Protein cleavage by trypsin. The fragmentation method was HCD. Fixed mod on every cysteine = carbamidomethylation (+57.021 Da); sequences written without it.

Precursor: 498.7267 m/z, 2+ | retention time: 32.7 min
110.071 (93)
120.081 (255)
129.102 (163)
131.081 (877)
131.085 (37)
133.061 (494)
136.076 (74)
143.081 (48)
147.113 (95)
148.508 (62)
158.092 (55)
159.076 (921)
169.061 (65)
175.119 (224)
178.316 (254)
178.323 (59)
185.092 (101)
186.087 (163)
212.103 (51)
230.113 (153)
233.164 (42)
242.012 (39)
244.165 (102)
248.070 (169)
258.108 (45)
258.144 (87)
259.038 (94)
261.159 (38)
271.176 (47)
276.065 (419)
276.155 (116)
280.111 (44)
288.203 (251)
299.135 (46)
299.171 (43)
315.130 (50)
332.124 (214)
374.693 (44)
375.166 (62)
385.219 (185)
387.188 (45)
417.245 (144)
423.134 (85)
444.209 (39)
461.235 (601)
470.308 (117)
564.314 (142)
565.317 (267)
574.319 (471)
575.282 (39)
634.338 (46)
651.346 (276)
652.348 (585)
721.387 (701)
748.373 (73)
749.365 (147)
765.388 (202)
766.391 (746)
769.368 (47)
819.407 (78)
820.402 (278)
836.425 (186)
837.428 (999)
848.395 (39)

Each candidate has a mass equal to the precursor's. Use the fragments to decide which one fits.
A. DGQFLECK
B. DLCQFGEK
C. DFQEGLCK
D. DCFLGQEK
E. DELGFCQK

Answer: D
Count of matched b and y ions: 1 for A, 2 for B, 1 for C, 7 for D and 1 for E.

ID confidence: confident
Assignments: y6+ 721.387, y4+ 461.235, y5+ 574.319, b2+ 276.065, immonium F 120.081, a2+ 248.070, y1-H2O+ 129.102, y2+ 276.155, y1+ 147.113, y2-H2O+ 258.144, b3+ 423.134, int. GQE 315.130, y3-NH3+ 387.188, int. LGQ 299.171, y4-NH3+ 444.209
Probably co-isolated: SAANSFEIR, 2+, precursor 497.75. Ions: b2+ 159.076, y1+ 175.119, b3+ 230.113, y2+ 288.203, y3+ 417.245, y4+ 564.314, y5+ 651.346, y6+ 765.388, y7+ 836.425